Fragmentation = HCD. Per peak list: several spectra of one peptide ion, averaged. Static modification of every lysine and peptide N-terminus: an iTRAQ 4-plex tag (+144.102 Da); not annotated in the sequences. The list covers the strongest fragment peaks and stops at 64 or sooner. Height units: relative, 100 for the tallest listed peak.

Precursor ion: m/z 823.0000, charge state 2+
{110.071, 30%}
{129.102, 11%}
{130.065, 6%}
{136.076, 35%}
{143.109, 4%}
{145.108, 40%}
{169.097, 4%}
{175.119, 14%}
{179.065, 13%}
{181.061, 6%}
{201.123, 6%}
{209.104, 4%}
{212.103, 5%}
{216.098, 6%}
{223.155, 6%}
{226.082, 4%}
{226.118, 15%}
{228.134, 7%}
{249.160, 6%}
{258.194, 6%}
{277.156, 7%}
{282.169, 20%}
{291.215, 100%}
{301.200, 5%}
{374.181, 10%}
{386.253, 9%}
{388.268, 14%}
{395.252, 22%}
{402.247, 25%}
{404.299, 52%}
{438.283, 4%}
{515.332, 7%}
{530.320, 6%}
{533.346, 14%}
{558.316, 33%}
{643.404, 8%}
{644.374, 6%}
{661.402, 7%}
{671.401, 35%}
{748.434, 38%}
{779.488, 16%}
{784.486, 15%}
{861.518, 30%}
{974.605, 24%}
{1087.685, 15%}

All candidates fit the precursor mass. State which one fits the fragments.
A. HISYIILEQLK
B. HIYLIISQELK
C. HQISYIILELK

HIYLIISQELK, listed as B. Matched fragment ions of the b and y series: 5 for A, 13 for B and 4 for C.

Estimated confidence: secure, 99%
Annotated peaks: y1 at 291.22 | y2 at 404.30 | y3 at 533.35 | y4 at 661.40 | y5 at 748.43 | y6 at 861.52 | y7 at 974.61 | y8 at 1087.69 | b1 at 282.17 | b2 at 395.25 | b3 at 558.32 | b4 at 671.40 | b5 at 784.49 | y3-H2O at 515.33 | y4-NH3 at 644.37 | a3 at 530.32 | a4 at 643.40 | int IS at 201.12 | int SQ at 216.10 | int IY-CO at 249.16 | int IY at 277.16 | imm H at 110.07 | imm Y at 136.08 | cleaved tag at 145.11